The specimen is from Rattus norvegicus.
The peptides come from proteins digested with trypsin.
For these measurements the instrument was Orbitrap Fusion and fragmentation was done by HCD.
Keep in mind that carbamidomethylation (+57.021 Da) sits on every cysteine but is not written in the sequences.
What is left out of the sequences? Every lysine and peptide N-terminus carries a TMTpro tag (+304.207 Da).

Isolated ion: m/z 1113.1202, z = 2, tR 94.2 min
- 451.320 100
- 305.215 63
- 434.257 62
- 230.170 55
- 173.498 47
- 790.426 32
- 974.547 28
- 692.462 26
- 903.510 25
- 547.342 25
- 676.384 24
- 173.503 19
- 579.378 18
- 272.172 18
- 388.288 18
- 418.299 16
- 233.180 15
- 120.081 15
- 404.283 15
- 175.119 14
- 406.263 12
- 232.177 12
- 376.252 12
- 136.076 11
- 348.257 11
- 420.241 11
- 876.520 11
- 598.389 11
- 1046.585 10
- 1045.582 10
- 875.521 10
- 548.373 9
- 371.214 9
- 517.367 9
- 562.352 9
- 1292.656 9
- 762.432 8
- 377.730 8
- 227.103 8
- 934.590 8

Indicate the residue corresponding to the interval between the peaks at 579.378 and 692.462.
The gap equals 113.084 and corresponds to leucine or isoleucine (L/I), which has a residue mass of 113.084.

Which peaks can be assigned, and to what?
451.320 y1; 579.378 y2; 692.462 y3; 934.590 y5; 434.257 b1; 547.342 b2; 676.384 b3; 790.426 b4; 903.510 b5; 974.547 b6; 1045.582 b7; 562.352 y2-17; 406.263 a1; 762.432 a4; 875.521 a5; 305.215 whole tag; 876.520 a5+i; 1046.585 b7+i

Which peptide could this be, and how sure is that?
ELENLAAMDLELQK
P(correct): 99%

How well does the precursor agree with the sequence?
Since the calculated m/z is 1113.1208, the error works out to -0.5 ppm.

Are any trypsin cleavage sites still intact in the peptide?
None were missed.